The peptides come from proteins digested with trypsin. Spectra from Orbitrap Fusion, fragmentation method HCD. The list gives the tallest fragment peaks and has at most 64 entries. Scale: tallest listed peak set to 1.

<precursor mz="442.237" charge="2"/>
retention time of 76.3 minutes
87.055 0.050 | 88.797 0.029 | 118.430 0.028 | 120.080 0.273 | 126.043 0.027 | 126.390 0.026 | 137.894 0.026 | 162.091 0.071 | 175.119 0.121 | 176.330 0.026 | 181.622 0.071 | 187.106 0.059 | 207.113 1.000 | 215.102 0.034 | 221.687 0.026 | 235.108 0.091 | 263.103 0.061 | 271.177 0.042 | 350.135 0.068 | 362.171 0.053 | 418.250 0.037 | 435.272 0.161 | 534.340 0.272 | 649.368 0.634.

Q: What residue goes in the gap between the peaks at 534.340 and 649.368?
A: The observed gap, 115.028, agrees with the residue mass of aspartate (D), 115.027.

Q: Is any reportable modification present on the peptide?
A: No, none to report.

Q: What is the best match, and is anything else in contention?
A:
1) SFDVFIR, probability 0.95

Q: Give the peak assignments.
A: imm(F) 120.080, y1 175.119, int(DV-CO) 187.106, a2 207.113, int(DV) 215.102, b2 235.108, int(FD) 263.103, y2-NH3 271.177, b3 350.135, int(FDV) 362.171, y3-NH3 418.250, y3 435.272, y4 534.340, y5 649.368